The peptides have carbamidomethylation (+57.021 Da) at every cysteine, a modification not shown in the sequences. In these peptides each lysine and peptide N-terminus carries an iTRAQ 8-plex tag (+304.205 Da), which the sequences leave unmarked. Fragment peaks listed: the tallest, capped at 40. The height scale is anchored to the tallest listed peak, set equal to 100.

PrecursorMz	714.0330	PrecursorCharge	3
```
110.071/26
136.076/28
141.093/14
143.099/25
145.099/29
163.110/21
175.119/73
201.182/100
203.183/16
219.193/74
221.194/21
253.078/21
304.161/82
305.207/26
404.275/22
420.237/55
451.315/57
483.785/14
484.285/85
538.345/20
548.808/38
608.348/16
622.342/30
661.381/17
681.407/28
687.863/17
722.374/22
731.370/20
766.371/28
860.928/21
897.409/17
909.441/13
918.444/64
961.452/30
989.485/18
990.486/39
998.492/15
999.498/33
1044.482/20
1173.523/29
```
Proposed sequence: DKDEFMSFVEER [almost certain, 99%]
Chemical formula: C80[13C]14H146N22[15N]2O30S
Monoisotopic mass: 2139.0768 Da
Backbone bonds with an ion: 7 of 11
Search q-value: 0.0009
Source protein: Thioredoxin-related transmembrane protein 1 (C7M84_022700, A0A423U5X6)
Protein positions: 82-93
Protein's organism: Penaeus vannamei
Order not shown by the fragments: K2-D3, S7-E10
Explained peaks:
  175.12 y1
  304.16 y2
  766.37 y6
  897.41 y7
  1044.48 y8
  1173.52 y9
  860.93 y11^2
  420.24 b1
  484.29 b3^2
  548.81 b4^2
  622.34 b5^2
  687.86 b6^2
  722.37 b7-H2O^2

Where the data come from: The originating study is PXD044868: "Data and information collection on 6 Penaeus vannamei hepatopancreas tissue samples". The sample material stems from Penaeus vannamei. Sample conditions: material: hepatopancreas; treatment: white spot syndrome virus infection; time: 12 h post infection. Digested with trypsin. Data were collected on Q Exactive HF.